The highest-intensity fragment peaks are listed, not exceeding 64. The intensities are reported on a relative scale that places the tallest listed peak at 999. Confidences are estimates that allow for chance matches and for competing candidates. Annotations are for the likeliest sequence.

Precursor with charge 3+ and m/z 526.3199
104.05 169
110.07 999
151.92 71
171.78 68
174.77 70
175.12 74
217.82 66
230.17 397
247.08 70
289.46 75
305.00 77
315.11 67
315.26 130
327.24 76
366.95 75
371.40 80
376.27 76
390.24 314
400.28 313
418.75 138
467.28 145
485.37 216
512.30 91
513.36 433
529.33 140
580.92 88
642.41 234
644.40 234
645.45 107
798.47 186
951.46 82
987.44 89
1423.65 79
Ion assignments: 376.27 = y1+ +K(+229.16), 529.33 = y2+ +H(+15.99), 642.41 = y3+ +I, 390.24 = y4++ +H, 418.75 = y5++ +G, 467.28 = y6++ +P, 400.28 = b2+ +(+229.16)-IG, 513.36 = b3+ +I, 644.40 = b4+ +M, 798.47 = b6+ +PG, 512.30 = y2-NH3+, 315.26 = a1+, 485.37 = a3+, 104.05 = imm. M, 110.07 = imm. H, 230.17 = cleaved tag
Call: (+229.16)-IGIMPGHIH(+15.99)K(+229.16), probability 90%
Modifications: a TMT 6/10/11-plex tag on the N-terminus, oxidation on H9 and a TMT 6/10/11-plex tag on K10; Chemical formula: C66[13C]8H123N17[15N]2O16S; Monoisotopic mass: 1575.9325 Da; Mass error: +3.4 ppm; Matched intensity: 76%; Cleavages seen: 8 of 9; Taxon: Oryctolagus cuniculus; Observed mass: 1575.938 Da

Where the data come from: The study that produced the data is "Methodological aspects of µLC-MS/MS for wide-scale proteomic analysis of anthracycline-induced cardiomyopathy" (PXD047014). The sample is from Oryctolagus cuniculus. Experimental condition: strain: New Zealand White; material: left ventricular myocardium; tmt channels: daunorubicin-treated and saline control, 3 animals each. The digesting enzyme was trypsin. Fragment spectra were generated by HCD and measured on Q Exactive.